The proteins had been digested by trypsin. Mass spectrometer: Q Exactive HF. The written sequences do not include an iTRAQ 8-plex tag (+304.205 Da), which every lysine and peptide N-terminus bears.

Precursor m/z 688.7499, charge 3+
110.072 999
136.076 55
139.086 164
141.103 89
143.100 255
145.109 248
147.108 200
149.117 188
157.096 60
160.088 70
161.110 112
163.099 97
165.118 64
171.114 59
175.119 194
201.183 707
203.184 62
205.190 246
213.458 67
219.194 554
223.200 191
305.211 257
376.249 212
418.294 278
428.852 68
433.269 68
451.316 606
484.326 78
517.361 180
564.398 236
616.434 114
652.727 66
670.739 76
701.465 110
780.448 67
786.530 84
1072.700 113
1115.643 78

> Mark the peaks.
[(451.32, "y1 +K"), (564.40, "y2 +I"), (701.47, "y3 +H"), (418.29, "b1 +L"), (517.36, "b2 +V"), (616.43, "b3 +V"), (786.53, "b5 +AV"), (1115.64, "b8 +EEA"), (110.07, "Imm-H"), (305.21, "whole tag")]

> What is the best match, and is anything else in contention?
  LVVAVEEAFTHIK, probability 99%

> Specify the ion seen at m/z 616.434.
Identity of m/z 616.434: b3 - the first 3 residues (LVV), charge 1+.

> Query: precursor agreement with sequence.
The m/z calculates to 688.7486, so the error is +1.9 ppm.

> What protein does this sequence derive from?
Vang-like protein (A0A3Q1G408), residues 374 to 386; the same sequence is also encoded elsewhere (other genes: 2).